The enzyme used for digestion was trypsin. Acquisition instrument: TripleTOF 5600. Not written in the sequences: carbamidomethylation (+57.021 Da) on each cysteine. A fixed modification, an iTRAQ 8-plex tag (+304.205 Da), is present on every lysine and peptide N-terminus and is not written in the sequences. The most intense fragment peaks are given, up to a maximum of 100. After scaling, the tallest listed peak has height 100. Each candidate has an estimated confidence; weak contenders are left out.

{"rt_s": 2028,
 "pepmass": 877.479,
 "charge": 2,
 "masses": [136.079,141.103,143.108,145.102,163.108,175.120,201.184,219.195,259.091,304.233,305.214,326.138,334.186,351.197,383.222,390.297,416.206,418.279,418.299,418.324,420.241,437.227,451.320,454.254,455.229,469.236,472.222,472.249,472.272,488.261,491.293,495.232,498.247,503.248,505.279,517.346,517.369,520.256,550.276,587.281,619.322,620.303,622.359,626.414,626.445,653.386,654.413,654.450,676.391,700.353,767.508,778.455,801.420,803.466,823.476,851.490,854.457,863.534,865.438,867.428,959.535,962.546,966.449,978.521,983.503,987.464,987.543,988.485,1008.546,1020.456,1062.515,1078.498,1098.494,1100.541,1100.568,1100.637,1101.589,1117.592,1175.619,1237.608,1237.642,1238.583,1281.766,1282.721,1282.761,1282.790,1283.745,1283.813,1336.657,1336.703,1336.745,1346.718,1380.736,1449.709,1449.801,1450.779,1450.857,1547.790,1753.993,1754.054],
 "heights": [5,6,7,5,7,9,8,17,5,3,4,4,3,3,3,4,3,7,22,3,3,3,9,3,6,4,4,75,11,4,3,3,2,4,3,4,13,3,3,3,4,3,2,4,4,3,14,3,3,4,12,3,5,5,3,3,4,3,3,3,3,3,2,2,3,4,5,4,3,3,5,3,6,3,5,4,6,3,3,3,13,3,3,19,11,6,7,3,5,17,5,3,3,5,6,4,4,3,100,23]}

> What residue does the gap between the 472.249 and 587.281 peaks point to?
A gap of 115.032 fits aspartate (D), residue mass 115.027.

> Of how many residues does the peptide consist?
12 residues in total.

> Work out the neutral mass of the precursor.
That works out to 1752.943 Da: (m/z − 1.00728) × 2.

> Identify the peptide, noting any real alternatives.
LVHLWTLDPAER
How sure: very strong

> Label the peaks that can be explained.
1753.993	parent+
472.249	y4+
418.299	b1+
1336.703	y11+
654.413	b3+
517.369	b2+
1237.642	y10+
767.508	b4+
1282.761	b8+
175.120	y1+
1283.745	b8+ iso1
455.229	y4-NH3+
1101.589	y9+ iso1
801.420	y7+
1100.568	y9+
390.297	a1+
987.464	y8+
1450.857	b10+
305.214	intact tag
626.414	a3+
700.353	y6+
619.322	y10++
454.254	y4-H2O+
437.227	internal HLW
587.281	y5+

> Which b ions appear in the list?
b1, b2, b3, b4, b8 and b10.

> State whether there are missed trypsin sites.
Missed sites: 0.

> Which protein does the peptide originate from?
Annexin (Ahy_A07g035392, A0A445CDT0), residues 76 to 87 (not unique: other genes encoding it, 2).

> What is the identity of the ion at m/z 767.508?
Identity of m/z 767.508: b4+ - the first 4 residues (LVHL), charge 1+.